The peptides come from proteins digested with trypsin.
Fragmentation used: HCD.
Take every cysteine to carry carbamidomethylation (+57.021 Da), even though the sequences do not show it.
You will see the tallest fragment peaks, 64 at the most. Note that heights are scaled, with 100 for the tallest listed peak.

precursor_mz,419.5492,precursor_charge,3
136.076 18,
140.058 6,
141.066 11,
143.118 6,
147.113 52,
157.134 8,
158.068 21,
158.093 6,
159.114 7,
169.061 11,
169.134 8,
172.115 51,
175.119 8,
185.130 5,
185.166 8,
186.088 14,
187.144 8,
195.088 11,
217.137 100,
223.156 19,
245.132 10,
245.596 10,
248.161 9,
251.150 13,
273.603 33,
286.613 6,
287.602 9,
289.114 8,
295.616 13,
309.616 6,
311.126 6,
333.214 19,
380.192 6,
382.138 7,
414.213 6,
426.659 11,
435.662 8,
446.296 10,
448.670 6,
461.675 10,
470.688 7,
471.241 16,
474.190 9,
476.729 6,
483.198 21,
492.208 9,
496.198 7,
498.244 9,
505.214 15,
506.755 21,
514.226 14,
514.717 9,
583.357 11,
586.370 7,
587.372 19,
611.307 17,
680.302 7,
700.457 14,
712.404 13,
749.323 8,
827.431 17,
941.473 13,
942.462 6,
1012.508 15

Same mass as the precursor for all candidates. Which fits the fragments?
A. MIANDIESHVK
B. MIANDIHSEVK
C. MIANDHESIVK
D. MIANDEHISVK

MIANDEHISVK, option D.

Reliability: firm
Fragment ions: 147.11 -> y1, 333.21 -> y3, 446.30 -> y4, 583.36 -> y5, 712.40 -> y6, 827.43 -> y7, 414.21 -> y7^2, 941.47 -> y8, 471.24 -> y8^2, 1012.51 -> y9, 506.76 -> y9^2, 245.13 -> b2, 498.24 -> y9-NH3^2, 217.14 -> a2, 380.19 -> int EHI, 382.14 -> int DEH